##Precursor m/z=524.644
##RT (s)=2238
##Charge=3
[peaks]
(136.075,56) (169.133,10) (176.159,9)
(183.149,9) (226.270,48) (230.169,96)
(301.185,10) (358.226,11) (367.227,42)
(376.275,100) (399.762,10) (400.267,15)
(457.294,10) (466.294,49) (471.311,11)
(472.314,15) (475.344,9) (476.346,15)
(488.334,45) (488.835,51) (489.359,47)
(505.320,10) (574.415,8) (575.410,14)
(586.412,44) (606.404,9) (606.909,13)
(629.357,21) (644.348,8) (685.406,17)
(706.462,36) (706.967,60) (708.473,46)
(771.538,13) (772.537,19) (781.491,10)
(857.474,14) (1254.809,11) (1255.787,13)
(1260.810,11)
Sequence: (tmt)-HVYLDEPIK(tmt)
P(correct): 0.99
Chemical formula: C68[13C]8H120N14[15N]2O19
Matched intensity: 46%
Cleavages seen: 7 of 8
Species: Homo sapiens
Order not shown by the fragments: L4-D5
Fragment annotation: 136.08 imm(Y), 230.17 tag ion, 358.23 y4++, 367.23 b1, 376.28 y1, 466.29 b2, 489.36 y2, 586.41 y3, 629.36 b3, 857.47 b5

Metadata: This one is from Homo sapiens. The proteins were cleaved with trypsin. MS instrument: Orbitrap Fusion | fragmentation: HCD.